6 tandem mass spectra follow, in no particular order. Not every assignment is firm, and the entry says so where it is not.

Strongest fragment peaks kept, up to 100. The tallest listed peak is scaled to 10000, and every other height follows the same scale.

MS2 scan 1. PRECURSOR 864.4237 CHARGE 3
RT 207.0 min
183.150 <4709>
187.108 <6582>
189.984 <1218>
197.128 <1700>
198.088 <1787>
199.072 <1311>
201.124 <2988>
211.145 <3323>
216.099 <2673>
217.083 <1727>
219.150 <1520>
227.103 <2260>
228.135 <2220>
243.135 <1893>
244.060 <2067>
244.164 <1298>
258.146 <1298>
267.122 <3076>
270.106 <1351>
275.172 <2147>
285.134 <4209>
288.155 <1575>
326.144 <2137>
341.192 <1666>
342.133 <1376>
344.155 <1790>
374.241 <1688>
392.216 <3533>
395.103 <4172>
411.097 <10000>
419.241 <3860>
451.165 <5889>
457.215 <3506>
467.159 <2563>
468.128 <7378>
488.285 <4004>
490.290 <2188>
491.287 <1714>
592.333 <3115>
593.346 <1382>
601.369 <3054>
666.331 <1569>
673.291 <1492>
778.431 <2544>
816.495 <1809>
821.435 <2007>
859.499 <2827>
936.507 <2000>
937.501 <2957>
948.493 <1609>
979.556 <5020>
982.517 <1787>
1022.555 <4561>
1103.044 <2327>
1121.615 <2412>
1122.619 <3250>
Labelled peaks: no assignments
Match: unknown
Observed mass: 2590.249 Da

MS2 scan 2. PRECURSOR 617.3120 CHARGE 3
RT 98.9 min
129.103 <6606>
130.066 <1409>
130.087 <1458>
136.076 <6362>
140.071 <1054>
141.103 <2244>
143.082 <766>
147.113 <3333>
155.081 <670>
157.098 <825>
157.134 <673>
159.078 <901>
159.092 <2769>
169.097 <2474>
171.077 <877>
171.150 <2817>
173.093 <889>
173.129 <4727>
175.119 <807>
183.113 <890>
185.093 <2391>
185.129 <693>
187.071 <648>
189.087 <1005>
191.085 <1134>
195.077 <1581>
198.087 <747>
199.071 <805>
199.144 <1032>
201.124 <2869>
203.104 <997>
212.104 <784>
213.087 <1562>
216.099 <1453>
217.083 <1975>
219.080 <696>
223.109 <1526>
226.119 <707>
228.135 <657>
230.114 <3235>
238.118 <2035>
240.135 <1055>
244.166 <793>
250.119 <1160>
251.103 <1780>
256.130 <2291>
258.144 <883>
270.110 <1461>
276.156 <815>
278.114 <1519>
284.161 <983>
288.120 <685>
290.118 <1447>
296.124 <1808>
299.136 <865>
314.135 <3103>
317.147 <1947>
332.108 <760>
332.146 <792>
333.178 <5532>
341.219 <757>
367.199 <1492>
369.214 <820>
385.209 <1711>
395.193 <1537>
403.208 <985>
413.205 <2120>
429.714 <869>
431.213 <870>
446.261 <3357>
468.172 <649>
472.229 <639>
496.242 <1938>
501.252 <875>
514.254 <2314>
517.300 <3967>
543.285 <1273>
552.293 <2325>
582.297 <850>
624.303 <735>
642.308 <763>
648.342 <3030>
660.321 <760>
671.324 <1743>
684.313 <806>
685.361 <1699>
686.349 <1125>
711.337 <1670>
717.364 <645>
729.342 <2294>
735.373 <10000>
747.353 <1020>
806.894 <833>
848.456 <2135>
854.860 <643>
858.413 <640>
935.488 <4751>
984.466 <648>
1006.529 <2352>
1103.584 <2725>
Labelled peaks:
  129.103 y1-H2O
  130.087 y1-NH3
  147.113 y1
  203.104 a2
  213.087 b2-H2O
  238.118 int. SPA-H2O
  256.130 int. SPA
  258.144 y2-H2O
  276.156 y2
  290.118 int. SMA
  299.136 int. TQS-H2O
  314.135 b3-H2O
  317.147 int. TQS
  332.146 b3
  333.178 y3
  369.214 int. PASL
  413.205 b4-H2O
  431.213 b4
  446.261 y4
  514.254 b5-H2O
  517.300 y5
  543.285 y11-H2O 2+
  552.293 y11 2+
  642.308 b6-H2O
  648.342 y6
  660.321 b6
  717.364 y7-H2O
  729.342 b7-H2O
  735.373 y7
  747.353 b7
  848.456 y8
  935.488 y9
  984.466 b10-H2O
  1006.529 y10
  1103.584 y11
Match: ETTVTQSPASLSMAIGEK
How sure: almost certain, 99%
Chemical formula: C77H132N20O30S | Matched intensity: 48% | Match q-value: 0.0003 | Observed mass: 1848.914 Da

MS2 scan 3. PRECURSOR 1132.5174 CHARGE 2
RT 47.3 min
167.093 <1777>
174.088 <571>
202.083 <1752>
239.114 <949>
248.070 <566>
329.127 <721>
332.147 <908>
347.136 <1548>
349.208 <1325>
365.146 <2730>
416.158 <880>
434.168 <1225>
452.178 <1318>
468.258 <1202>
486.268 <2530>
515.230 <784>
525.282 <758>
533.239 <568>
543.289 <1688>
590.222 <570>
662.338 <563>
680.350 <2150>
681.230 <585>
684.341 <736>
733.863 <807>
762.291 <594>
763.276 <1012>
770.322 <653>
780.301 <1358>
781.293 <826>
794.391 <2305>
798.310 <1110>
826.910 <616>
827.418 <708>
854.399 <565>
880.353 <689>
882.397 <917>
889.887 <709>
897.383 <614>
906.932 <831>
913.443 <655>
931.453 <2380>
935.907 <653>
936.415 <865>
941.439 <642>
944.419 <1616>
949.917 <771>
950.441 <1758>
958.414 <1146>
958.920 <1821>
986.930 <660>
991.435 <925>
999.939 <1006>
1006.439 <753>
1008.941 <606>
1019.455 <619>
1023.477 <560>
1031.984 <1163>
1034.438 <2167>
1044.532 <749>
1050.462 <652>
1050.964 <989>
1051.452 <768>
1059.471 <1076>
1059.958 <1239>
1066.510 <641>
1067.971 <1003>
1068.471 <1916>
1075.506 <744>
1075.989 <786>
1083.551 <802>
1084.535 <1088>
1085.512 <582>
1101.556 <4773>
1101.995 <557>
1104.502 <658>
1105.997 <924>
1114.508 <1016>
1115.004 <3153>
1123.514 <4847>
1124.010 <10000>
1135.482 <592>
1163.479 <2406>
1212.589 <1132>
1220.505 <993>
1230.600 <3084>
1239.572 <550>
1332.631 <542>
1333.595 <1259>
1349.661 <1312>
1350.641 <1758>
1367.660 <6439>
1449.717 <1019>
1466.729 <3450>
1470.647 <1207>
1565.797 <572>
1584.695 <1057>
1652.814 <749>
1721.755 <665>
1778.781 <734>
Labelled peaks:
  174.088 a2
  202.083 b2
  239.114 int. HT
  248.070 int. SC[Carbamidomethyl]
  332.147 int. H[Carbamidomethyl]H
  347.136 b3-H2O
  349.208 y3
  365.146 b3
  434.168 b4-H2O
  452.178 b4
  468.258 y4-H2O
  486.268 y4
  662.338 y5-H2O
  680.350 y5
  681.230 b6-H2O
  684.341 y11 2+
  733.863 y12 2+
  780.301 b7-H2O
  781.293 b7-NH3
  794.391 y6
  798.310 b7
  826.910 y14 2+
  827.418 y14 2+ iso1
  880.353 b8-NH3
  889.887 b15 2+
  897.383 b8
  906.932 y15 2+
  913.443 y7-H2O
  931.453 y7
  941.439 y16-H2O 2+
  950.441 y16 2+
  958.414 b16 2+
  958.920 b16 2+ iso1
  999.939 b17-H2O 2+
  1006.439 a9
  1008.941 b17 2+
  1023.477 y17-NH3 2+
  1031.984 y17 2+
  1034.438 b9
  1044.532 y8
  1050.462 b18-H2O 2+
  1050.964 b18-NH3 2+
  1059.471 b18 2+
  1075.506 y18 2+
  1083.551 y9-H2O
  1084.535 y9-NH3
  1101.556 y9
  1123.514 prec-H2O 2+
  1124.010 prec-NH3 2+
  1135.482 a10
  1163.479 b10
  1212.589 y10-H2O
  1220.505 b11
  1230.600 y10
  1333.595 b12
  1349.661 y11-H2O
  1350.641 y11-NH3
  1367.660 y11
  1449.717 y12-NH3
  1466.729 y12
  1470.647 b13
  1565.797 y13
  1584.695 b14
  1652.814 y14
  1778.781 b15
Match: NSYSC[Carbamidomethyl]SVVHEGLHNH[Carbamidomethyl]HTTK
How sure: about even, 60%
Other candidates: NSYSC[Carbamidomethyl]SVVHEGLHNHH[Carbamidomethyl]TTK [less likely, 10%]
Observed mass: 2263.020 Da

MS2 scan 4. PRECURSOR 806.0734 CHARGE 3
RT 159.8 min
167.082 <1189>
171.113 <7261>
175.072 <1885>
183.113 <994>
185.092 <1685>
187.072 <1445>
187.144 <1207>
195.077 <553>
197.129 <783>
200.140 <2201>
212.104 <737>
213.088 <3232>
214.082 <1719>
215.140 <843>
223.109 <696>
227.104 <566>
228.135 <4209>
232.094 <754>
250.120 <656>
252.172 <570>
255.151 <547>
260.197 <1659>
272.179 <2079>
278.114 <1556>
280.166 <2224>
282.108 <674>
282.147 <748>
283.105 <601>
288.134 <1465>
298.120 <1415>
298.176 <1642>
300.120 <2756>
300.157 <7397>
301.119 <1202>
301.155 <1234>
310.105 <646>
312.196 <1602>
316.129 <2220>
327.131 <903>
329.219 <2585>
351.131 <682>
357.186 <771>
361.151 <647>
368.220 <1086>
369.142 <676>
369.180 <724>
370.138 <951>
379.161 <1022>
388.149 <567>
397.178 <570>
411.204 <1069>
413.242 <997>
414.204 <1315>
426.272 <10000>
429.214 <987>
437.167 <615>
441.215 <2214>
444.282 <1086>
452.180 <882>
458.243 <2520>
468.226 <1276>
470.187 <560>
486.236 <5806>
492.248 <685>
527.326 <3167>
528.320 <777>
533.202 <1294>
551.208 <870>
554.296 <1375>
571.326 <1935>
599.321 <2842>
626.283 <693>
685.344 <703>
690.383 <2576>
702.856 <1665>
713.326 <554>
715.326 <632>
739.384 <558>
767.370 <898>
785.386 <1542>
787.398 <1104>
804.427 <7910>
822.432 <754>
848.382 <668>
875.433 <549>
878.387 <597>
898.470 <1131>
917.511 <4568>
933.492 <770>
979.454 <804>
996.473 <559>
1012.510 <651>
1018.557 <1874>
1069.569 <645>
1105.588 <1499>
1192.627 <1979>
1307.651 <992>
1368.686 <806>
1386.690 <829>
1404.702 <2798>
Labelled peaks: no assignments
Match: no confident match
Observed mass: 2415.198 Da

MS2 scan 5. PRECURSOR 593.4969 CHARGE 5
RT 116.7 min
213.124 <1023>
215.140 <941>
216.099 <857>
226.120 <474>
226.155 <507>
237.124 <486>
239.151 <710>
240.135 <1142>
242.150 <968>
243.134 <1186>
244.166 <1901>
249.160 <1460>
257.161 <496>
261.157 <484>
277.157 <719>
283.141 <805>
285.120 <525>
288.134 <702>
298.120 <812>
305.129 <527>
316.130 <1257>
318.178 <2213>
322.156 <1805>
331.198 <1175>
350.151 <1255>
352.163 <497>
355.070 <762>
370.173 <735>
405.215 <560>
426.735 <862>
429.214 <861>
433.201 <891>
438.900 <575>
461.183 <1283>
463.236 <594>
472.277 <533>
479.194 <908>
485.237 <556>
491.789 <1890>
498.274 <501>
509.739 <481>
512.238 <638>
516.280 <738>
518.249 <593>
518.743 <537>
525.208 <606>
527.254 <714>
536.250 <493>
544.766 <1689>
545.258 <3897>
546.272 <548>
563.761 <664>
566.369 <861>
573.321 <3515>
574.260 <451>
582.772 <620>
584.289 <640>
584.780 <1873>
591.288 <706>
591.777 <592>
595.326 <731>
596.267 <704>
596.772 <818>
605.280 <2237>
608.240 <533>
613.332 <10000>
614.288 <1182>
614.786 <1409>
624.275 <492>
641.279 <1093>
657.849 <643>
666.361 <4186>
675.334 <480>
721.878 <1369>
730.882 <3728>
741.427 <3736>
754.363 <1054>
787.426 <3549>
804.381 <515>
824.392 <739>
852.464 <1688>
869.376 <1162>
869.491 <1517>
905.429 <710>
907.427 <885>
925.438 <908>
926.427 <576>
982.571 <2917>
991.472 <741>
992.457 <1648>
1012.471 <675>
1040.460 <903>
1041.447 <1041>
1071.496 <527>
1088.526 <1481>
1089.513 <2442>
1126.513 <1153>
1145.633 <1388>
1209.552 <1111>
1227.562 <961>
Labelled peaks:
  215.140 int. LE-CO
  216.099 int. SQ
  226.155 y2-H2O
  242.150 int. LQ
  243.134 int. LE
  244.166 y2
  249.160 int. YL-CO
  257.161 int. QK
  277.157 int. YL
  283.141 int. PGQ
  285.120 b3-H2O
  288.134 int. EW-CO
  298.120 int. EW-H2O
  316.130 int. EW
  322.156 int. WY-CO
  331.198 y3
  350.151 int. WY
  370.173 int. PGQS
  405.215 int. YLQ
  426.735 y8-NH3 2+
  429.214 int. LEW
  461.183 int. EWY-H2O
  463.236 int. WYL
  479.194 int. EWY
  485.237 b5-H2O
  491.789 y9 2+
  498.274 y5-H2O
  516.280 y5
  563.761 b11 2+
  573.321 y10 2+
  595.326 y6-H2O
  605.280 b12-H2O 2+
  613.332 y6
  614.288 b12 2+
  614.786 b12 2+ iso1
  657.849 y11-NH3 2+
  666.361 y11 2+
  721.878 y12-H2O 2+
  730.882 y12 2+
  741.427 y7
  787.426 y13 2+
  852.464 y8-NH3
  869.491 y8
  982.571 y9
  1012.471 b10
  1126.513 b11
  1145.633 y10
  1209.552 b12-H2O
  1227.562 b12
Match: SSQSIVHTN[Deamidated]GNTYLEWYLQKPGQSPK
How sure: highly likely, 90%
Chemical formula: C132H199N35O43 | Matched intensity: 62% | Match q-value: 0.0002 | Observed mass: 2962.448 Da

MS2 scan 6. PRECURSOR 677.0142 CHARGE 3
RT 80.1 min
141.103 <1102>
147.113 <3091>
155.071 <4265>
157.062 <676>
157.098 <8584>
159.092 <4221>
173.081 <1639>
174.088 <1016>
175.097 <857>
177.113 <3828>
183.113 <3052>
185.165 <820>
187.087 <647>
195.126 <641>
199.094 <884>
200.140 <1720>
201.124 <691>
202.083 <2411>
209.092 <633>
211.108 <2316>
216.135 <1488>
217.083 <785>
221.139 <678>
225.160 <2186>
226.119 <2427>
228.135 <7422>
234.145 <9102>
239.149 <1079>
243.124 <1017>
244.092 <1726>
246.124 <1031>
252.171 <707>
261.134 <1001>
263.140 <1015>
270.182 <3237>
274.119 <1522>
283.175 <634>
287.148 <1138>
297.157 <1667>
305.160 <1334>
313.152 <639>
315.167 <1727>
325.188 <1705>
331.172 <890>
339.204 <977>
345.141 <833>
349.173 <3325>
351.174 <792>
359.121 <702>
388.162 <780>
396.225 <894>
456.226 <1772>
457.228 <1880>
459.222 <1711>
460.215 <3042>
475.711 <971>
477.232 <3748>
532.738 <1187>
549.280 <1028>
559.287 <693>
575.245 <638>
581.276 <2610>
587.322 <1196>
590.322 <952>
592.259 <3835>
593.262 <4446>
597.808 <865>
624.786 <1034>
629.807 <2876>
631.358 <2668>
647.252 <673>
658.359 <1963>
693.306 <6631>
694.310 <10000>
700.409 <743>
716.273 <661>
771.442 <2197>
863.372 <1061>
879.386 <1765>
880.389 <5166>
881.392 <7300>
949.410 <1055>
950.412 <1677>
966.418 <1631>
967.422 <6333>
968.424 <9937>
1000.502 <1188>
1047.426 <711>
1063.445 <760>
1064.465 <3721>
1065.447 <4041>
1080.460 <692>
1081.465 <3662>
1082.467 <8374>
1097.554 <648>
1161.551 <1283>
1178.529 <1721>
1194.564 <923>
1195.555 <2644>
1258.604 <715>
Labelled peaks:
  141.103 a2
  147.113 y1
  297.157 b3
  396.225 b4
  475.711 y7-NH3 2+
  549.280 y9-CH4SO 2+
  559.287 b5
  581.276 y9 2+
  597.808 y10-CH4SO 2+
  629.807 y10 2+
  658.359 b6
  771.442 b7
  950.412 y7-NH3
  1000.502 y8-CH4SO
  1097.554 y9-CH4SO
  1161.551 y9
  1258.604 y10
Match: APQVYVLPPPEEEM[Oxidation]TK[Carbamidomethyl]K
How sure: less likely, 25%
Other candidates: APQVYVLPPPE[Carbamidomethyl]EEM[Oxidation]TKK [less likely, 5%]; APQVYVLPPPEE[Carbamidomethyl]EM[Oxidation]TKK [less likely, 5%]; APQVYVLPPPEEE[Carbamidomethyl]M[Oxidation]TKK [less likely, 5%]
Observed mass: 2028.021 Da

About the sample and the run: Proteolysis: trypsin. The spectra come from Q Exactive HF, and fragmentation was by HCD.